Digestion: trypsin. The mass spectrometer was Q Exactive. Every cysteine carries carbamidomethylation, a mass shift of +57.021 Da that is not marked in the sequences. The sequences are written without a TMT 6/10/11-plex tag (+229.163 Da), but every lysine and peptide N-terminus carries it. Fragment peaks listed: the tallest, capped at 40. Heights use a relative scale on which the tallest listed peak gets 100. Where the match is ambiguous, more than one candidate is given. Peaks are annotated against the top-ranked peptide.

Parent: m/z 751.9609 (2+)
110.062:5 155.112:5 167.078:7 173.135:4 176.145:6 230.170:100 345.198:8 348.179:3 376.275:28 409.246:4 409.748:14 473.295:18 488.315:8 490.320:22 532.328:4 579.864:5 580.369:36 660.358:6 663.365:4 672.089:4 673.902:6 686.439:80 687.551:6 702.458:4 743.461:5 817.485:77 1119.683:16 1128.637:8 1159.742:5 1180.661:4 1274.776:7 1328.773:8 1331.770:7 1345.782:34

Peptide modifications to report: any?
No, none to report.

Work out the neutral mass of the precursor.
M = (m/z − 1.00728) × 2 = 1501.907 Da.

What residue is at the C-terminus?
Lysine, i.e. K.

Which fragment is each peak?
230.17: whole tag; 686.44: y4; 817.49: b3; 376.28: y1; 490.32: y2; 473.30: y2-NH3; 345.20: b1; 743.46: prec-NH3++; 579.86: y6++; 702.46: b2

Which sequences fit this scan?
DKDPVNK (high, 95%)

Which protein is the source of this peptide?
Small ribosomal subunit protein eS25 (RPS25, P62851), residues 19 to 25.

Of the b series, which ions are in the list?
b1, b2 and b3.